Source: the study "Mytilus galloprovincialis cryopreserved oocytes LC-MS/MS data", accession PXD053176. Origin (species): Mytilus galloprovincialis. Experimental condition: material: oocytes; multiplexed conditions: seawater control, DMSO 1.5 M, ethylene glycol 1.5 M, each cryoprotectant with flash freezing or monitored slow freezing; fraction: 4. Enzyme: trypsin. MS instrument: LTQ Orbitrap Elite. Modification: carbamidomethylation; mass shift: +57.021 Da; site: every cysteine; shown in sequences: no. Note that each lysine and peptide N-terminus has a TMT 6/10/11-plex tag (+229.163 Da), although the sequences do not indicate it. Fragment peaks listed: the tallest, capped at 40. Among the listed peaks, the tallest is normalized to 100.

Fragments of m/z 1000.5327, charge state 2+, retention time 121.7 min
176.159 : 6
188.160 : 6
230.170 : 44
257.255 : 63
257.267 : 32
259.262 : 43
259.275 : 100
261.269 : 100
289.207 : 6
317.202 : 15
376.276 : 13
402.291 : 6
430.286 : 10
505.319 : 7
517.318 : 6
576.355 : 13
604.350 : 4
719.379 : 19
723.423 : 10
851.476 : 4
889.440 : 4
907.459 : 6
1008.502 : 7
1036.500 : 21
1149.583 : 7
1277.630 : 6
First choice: SLSSDTSELQFAEK - 99%
Modified residues: only the fixed ones; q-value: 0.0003; Neutral mass: 1999.051 Da; Residues the ladder does not order: T6-S7
Peak assignments: 230.170 intact tag, 1036.500 b8+, 719.379 b5+, 317.202 b1+, 376.276 y1+, 576.355 y3+, 430.286 b2+, 723.423 y4+, 1008.502 a8+, 1149.583 b9+, 505.319 y2+, 517.318 b3+, 402.291 a2+, 907.459 b7+, 289.207 a1+, 889.440 b7-H2O+, 851.476 y5+, 604.350 b4+